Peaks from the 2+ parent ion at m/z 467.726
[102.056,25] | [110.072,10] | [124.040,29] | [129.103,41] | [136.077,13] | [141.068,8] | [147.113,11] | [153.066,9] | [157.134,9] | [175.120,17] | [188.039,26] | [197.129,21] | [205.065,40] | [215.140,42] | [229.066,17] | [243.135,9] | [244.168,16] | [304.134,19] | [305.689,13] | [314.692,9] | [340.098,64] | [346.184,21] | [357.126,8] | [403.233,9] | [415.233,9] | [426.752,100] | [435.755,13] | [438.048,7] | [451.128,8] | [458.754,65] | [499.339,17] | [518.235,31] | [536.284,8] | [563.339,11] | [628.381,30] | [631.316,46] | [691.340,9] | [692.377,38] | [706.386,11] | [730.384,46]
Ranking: {"GM(ox)VLGDNGR": "99%"}
Mods: oxidation on M2
Intensity explained: 25%
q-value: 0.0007
Taxon: Acididesulfobacillus acetoxydans
Stretches of unproven order: G1-M2, G5-D6, N7-G8
Peak annotations: b2-CH4SO = 141.068 | y1 = 175.120 | b2 = 205.065 | b3 = 304.134 | y3 = 346.184 | y5 = 518.235 | y6 = 631.316 | y7 = 730.384

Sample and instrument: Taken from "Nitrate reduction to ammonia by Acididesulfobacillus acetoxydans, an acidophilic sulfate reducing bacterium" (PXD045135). Organism: Acididesulfobacillus acetoxydans. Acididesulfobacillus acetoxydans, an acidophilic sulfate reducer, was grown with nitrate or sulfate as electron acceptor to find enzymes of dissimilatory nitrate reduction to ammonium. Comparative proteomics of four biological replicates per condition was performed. The sample: strain: DSM 29876; material: cells; medium: anoxic basal medium with glycerol and yeast extract; time: mid-exponential phase; treatment: sulfate as electron acceptor (20 mM sulfate). Enzyme: trypsin. Note that the data were acquired on Orbitrap Exploris 480 with HCD fragmentation.